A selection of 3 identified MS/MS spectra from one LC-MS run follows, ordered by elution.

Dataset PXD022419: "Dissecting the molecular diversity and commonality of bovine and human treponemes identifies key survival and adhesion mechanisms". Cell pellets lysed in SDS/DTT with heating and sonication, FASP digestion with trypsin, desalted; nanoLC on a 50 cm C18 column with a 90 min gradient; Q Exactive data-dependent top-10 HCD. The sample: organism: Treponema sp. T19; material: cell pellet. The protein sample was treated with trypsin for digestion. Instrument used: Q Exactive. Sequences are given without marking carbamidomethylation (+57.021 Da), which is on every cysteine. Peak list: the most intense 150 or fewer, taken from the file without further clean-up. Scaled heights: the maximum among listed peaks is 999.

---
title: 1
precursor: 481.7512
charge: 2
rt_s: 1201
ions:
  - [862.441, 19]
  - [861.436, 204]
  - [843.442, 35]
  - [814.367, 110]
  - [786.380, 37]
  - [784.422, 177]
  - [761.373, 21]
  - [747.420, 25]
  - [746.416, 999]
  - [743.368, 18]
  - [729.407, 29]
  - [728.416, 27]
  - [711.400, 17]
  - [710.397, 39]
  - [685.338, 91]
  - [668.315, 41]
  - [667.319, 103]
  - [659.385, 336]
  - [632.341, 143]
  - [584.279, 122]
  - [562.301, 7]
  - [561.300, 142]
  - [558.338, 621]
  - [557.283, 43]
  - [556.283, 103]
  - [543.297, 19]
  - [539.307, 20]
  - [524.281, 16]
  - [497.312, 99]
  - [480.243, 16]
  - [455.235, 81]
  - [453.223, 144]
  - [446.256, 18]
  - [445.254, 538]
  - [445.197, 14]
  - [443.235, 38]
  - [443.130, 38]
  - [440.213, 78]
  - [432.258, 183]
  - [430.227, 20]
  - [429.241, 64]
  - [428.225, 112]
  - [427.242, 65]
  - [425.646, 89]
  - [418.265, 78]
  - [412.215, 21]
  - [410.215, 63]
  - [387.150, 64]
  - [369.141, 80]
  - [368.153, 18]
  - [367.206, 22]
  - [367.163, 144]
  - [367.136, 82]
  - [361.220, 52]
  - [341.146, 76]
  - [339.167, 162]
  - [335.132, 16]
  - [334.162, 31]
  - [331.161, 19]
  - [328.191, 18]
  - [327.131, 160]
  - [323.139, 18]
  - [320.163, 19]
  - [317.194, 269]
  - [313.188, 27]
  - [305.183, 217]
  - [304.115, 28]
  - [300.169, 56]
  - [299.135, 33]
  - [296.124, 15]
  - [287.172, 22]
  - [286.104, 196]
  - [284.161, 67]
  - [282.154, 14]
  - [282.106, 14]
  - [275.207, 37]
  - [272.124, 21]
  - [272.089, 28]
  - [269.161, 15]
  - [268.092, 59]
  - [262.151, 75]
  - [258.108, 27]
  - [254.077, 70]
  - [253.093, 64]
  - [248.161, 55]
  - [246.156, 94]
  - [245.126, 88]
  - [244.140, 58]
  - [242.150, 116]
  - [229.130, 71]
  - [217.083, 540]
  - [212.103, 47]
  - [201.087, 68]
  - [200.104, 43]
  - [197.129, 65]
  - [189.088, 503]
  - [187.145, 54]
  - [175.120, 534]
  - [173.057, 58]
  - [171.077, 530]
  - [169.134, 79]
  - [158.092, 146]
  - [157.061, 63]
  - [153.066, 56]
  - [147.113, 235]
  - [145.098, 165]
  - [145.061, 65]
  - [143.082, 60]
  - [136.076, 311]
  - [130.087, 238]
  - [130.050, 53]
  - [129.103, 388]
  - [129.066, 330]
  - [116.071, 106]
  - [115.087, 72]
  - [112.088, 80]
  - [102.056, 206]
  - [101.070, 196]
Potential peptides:
#1 TDSTLQAAR [0.99]
Order not shown by the fragments: T1-D2
Fragment matches: immonium Q (101.070); immonium R-NH3 (112.088); int(AA-CO) (115.087); int(AA) (143.082); y1-NH3 (158.092); y1 (175.120); a2 (189.088); int(QA) (200.104); b2 (217.083); y2-NH3 (229.130); int(LQ) (242.150); y2 (246.156); b3-H2O (286.104); y3-NH3 (300.169); b3 (304.115); int(LQA) (313.188); y3 (317.194); b4-H2O (387.150); y4-H2O (427.242); y4-NH3 (428.225); y4 (445.254); y4 iso1 (446.256); y5 (558.338); y6 (659.385); y7 (746.416); y7 iso1 (747.420); y8-H2O (843.442)
Probably co-isolated: SRPNETEAEAVSR [z=3] - b2 (244.140); y2 (262.151); y3 (361.220); y4 (432.258); b4 (455.235); y5 (561.300); b5 (584.279); y6 (632.341); b7 (814.367)

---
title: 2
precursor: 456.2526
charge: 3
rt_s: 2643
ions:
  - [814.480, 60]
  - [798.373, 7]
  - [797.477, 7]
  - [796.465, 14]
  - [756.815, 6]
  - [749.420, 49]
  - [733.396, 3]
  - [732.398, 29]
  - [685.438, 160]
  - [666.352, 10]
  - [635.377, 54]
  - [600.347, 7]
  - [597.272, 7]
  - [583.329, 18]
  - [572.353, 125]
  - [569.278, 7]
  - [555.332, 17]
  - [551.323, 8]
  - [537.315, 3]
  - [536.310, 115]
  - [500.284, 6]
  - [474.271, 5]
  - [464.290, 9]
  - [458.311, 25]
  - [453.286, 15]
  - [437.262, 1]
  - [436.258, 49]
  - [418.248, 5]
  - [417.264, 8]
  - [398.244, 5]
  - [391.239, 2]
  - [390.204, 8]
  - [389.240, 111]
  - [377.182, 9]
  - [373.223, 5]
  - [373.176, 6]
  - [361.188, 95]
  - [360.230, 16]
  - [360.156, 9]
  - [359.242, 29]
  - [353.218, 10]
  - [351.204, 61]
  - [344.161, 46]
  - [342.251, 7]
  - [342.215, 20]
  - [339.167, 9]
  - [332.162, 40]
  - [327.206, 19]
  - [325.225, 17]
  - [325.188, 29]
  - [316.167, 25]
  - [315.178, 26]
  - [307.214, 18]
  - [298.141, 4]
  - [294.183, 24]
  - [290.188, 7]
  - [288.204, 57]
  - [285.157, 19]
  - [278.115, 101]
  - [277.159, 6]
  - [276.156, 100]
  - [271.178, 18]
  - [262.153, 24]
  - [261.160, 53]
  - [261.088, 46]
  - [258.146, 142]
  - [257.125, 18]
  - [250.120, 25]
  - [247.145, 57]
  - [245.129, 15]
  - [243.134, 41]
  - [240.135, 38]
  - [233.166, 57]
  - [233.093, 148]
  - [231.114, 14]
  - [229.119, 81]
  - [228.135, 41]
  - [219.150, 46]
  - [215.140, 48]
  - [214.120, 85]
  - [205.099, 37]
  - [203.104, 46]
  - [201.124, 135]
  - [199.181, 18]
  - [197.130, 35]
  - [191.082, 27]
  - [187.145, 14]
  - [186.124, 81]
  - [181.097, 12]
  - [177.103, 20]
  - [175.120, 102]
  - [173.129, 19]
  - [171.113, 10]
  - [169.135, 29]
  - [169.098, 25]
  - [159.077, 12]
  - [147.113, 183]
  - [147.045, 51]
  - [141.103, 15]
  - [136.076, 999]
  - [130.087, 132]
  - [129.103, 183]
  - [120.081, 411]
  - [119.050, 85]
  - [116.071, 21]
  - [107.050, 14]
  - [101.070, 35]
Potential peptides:
#1 KPVQFTDSIGFK [0.99]
Order not shown by the fragments: K1-V3
Fragment matches: immonium Q (101.070); immonium F (120.081); y1-H2O (129.103); y1-NH3 (130.087); y1 (147.113); y2 (294.183); b3-H2O (307.214); b3 (325.225); y3 (351.204); b4-NH3 (436.258); b4-NH3 iso1 (437.262); b4 (453.286); y4 (464.290); y5 (551.323); b5-NH3 (583.329); b5 (600.347); y6 (666.352)

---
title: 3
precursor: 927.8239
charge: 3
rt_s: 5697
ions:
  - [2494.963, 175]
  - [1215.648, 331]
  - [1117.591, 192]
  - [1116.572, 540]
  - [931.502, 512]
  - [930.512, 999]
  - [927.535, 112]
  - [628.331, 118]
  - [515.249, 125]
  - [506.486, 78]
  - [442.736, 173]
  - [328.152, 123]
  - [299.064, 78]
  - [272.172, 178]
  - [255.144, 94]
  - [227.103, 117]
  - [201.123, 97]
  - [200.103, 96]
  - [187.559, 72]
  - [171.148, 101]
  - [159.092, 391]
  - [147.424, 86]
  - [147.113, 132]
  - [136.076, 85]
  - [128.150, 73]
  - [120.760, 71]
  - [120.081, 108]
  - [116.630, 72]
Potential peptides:
#1 LSDQAITDNPDLALVVWPETAFIPR [0.90]
Order not shown by the fragments: L1-S2, D3-A5, T7-V15, P18-I23, P24-R25
Fragment matches: immonium F (120.081); immonium W (159.092); int(QA) (200.103); b2 (201.123); int(PE) (227.103); y2-NH3 (255.144); y2 (272.172); int(PET) (328.152); b5 (515.249); b6 (628.331); y8 (930.512); y9 (1116.572); y10 (1215.648)